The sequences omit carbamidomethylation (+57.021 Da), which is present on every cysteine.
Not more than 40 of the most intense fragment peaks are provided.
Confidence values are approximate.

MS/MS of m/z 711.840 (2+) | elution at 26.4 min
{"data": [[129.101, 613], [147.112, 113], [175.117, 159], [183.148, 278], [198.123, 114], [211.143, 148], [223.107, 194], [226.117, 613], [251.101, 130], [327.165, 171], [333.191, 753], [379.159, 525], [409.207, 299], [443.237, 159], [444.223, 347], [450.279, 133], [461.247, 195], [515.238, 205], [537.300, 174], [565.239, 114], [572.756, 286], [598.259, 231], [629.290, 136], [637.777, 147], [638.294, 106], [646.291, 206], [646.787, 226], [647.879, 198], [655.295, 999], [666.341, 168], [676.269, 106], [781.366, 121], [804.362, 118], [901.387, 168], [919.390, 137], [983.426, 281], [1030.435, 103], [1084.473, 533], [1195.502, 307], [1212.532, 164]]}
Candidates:
  LPQTSDDEKKDF	99%
Molecular formula: C61H95N15O24 | Calculated monoisotopic mass: 1421.6674 Da | Intensity explained: 49% | Backbone bonds with an ion: 8 of 11 | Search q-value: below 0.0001 | Organism: Homo sapiens | Order taken from the database: S5-D6, K10-F12
Peak labels: y11^2 655.295, internal PQ 226.117, y9 1084.473, y10-17 1195.502, y3 409.207, y8 983.426, a2 183.148, y10-17^2 598.259, y11-17^2 646.787, y11-18^2 646.291, y4 537.300, internal PQT 327.165, y5 666.341, y10 1212.532, b2 211.143, y6 781.366, internal PQ-28 198.123

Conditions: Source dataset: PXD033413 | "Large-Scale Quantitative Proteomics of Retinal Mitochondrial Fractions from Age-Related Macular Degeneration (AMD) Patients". The sample originates from Homo sapiens. The peptides come from proteins digested with trypsin. Instrument: Orbitrap Fusion Lumos.